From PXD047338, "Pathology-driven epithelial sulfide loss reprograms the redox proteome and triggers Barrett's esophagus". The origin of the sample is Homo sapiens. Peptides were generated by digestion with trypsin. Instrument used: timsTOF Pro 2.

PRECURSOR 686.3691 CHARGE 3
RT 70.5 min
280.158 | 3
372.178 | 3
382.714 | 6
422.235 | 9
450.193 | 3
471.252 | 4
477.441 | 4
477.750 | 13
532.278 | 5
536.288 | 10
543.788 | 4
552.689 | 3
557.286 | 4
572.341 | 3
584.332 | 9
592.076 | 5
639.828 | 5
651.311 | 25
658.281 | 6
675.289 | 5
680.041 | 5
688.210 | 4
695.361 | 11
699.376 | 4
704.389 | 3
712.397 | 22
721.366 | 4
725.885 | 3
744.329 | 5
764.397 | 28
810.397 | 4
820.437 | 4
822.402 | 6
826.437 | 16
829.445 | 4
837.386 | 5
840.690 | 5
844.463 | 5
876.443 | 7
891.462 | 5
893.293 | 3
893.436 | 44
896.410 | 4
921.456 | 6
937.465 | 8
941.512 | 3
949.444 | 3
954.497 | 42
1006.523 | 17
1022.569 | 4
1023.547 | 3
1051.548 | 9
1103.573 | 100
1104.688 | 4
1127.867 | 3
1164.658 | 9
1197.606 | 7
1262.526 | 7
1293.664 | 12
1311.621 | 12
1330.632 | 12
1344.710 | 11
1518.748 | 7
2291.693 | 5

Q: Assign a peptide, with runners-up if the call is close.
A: KVNELQNQPLELDTM(+15.99)LR 90%

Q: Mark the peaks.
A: y4 536.288, y5 651.311, y6 764.397, y7 893.436, y8 1006.523, y9 1103.573, b4 471.252, b5 584.332, b6 712.397, b7 826.437, b8 954.497, b8(2+) 477.750, b9 1051.548, b11 1293.664, b6-17 695.361, b8-17 937.465, b15-18(2+) 876.443

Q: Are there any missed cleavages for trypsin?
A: The chain stayed uncut after K1, which makes 1.